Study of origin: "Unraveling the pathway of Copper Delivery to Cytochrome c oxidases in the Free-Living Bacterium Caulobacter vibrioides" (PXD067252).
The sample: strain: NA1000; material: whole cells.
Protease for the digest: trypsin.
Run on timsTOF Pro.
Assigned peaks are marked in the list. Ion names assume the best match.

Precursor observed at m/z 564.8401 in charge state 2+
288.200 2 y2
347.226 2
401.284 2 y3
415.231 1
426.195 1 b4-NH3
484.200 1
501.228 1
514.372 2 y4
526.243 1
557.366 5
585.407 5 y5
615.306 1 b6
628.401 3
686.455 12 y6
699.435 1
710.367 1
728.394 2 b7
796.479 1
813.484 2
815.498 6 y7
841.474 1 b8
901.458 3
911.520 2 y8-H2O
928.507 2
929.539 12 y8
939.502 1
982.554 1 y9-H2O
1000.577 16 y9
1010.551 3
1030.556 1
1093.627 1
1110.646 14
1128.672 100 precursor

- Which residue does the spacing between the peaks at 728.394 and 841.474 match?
  Peak-to-peak difference 113.080; matches leucine or isoleucine (L/I), residue mass 113.084.

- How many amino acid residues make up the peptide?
  10 residues in total.

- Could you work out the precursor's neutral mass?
  The expression (m/z − 1.00728) × 2 evaluates to 1127.666 Da.

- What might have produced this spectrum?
  KANETALLLR
ID confidence: confident, 99%
Lower-ranked matches: n/a
Probably co-isolated: VTDNAAPLLSK, 2+, precursor 564.82. Ions: y3 at 347.226; b5 at 501.228; y5 at 557.366; y6 at 628.401; y7 at 699.435; y8 at 813.484; y9 at 928.507